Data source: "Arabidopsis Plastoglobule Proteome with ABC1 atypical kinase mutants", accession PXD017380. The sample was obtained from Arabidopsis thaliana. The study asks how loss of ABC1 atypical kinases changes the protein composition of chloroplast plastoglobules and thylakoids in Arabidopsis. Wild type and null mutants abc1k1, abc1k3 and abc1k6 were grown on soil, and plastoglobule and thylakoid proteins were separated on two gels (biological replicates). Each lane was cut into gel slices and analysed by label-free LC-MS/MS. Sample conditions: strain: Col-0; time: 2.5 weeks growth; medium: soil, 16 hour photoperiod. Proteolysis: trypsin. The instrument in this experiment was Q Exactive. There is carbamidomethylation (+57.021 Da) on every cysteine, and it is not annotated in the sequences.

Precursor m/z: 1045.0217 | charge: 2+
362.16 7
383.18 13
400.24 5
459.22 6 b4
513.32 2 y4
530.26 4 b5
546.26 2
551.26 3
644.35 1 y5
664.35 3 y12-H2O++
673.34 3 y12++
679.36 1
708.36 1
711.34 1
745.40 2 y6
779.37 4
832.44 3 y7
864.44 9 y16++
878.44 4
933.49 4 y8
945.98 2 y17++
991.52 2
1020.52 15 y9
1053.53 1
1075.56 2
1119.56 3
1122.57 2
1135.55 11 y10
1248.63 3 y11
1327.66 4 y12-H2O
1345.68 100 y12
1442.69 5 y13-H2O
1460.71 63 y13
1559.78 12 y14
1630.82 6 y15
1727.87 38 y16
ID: [Formyl]-GIYPAVDPLDSTSTMLQPR (0.85); else anything else (0.15)
Modified residues: formylation on the N-terminus
Share of listed intensity explained: 85%
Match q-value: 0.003
Organism: Arabidopsis thaliana
Precursor neutral mass: 2088.029 Da
Order not fixed by the main ion series: G1-I2, L16-R19